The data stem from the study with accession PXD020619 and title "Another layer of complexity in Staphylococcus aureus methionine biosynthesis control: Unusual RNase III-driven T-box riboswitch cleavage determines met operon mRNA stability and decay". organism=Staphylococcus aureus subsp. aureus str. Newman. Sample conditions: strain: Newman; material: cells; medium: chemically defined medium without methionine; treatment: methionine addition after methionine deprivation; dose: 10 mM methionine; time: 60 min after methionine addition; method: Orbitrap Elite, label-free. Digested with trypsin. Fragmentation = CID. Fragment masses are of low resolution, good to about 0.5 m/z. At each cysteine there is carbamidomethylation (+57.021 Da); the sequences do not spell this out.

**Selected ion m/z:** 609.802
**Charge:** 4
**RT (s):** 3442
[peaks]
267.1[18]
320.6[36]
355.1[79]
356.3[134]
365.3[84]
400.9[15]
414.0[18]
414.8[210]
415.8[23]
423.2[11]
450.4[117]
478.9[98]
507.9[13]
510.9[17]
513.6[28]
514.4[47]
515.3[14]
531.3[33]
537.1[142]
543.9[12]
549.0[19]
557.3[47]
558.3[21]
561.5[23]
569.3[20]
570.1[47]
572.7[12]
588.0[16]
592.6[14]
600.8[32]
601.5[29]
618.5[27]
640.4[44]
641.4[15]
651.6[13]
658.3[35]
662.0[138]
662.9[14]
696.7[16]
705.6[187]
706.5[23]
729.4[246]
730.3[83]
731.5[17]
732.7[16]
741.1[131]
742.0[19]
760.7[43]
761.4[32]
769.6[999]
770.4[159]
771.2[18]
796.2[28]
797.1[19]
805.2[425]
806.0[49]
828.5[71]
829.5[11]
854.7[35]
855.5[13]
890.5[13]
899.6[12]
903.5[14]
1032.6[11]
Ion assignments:
561.5  y9²⁺
618.5  y10²⁺ +N
662.0  y11²⁺ +S
705.6  y12²⁺ +S
741.1  y13²⁺ +A
805.2  y15²⁺ +AG
537.1  y15³⁺
854.7  y16²⁺ +V
557.3  b5
658.3  b6 +T
729.4  b7 +A
365.3  b7²⁺
828.5  b8 +V
414.8  b8²⁺
450.4  b9²⁺ +A
478.9  b10²⁺ +G
514.4  b11²⁺ +A
601.5  b13²⁺ +SS
355.1  b3-H2O
640.4  b6-H2O
769.6  y14²⁺ or y6
558.3  b5 iso1
641.4  b6-H2O iso1
730.3  b7 iso1
829.5  b8 iso1
Best candidate: M(+15.99)QD(-18.01)AITAVAGASSNTNHPMLRPR
Conf.: moderate, 80%
Alternatives: M(+15.99)QDAIT(-18.01)AVAGASSNTNHPMLRPR - very weak, 5%
Source protein: ATP synthase gamma chain (atpG, A6QIU8)
Taxon: Staphylococcus aureus
Measured neutral mass: 2435.179 Da